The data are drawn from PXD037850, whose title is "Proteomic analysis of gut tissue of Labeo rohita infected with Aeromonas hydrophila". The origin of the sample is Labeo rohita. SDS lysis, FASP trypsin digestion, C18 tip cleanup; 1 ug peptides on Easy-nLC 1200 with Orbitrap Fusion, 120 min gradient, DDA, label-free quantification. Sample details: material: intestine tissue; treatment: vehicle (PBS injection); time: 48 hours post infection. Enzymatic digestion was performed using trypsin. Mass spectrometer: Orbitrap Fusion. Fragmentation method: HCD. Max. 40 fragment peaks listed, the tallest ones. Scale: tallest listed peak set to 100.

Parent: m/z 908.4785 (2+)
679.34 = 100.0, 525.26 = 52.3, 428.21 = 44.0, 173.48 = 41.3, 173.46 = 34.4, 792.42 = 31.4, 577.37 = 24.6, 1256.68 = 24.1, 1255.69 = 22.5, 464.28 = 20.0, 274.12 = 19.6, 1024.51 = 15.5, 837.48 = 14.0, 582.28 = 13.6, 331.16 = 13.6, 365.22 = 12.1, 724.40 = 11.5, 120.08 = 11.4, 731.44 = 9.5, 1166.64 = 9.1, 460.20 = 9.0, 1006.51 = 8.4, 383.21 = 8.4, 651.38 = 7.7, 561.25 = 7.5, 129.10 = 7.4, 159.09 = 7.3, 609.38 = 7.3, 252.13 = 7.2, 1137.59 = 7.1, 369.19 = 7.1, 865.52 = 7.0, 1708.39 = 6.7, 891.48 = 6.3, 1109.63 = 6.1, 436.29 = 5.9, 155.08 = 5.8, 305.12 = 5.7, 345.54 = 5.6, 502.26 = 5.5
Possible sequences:
* LC(cam)WTPPGLVLPGPPPSQ, 99%
Mods: carbamidomethylation on C2
Chemical formula: C85H130N20O22S
Calculated mass: 1814.9389 Da
Mass error: +1.9 ppm
Bonds covered: 10 of 16
Protein match: Alpha-2-HS-glycoprotein (H4Q32_000002, A0ABQ8LHC0)
Protein positions: 427-443
Protein's organism: Labeo rohita
Precursor neutral mass: 1814.942 Da
Assigned peaks:
| m/z | ion |
|---|---|
| 679.34 | y7 |
| 525.26 | y5 |
| 428.21 | y4 |
| 792.42 | y8 |
| 577.37 | PPGLVL internal |
| 1256.68 | y13 M+1 |
| 1255.69 | y13 |
| 464.28 | PPGLV internal |
| 274.12 | b2 |
| 1024.51 | b9 |
| 582.28 | y6 |
| 331.16 | y3 |
| 365.22 | PPGL internal |
| 460.20 | b3 |
| 1006.51 | b9-H2O |
| 561.25 | b4 |
| 159.09 | imm W |
| 252.13 | PPG internal |
| 1137.59 | b10 |
| 891.48 | y9 |
| 155.08 | PG internal |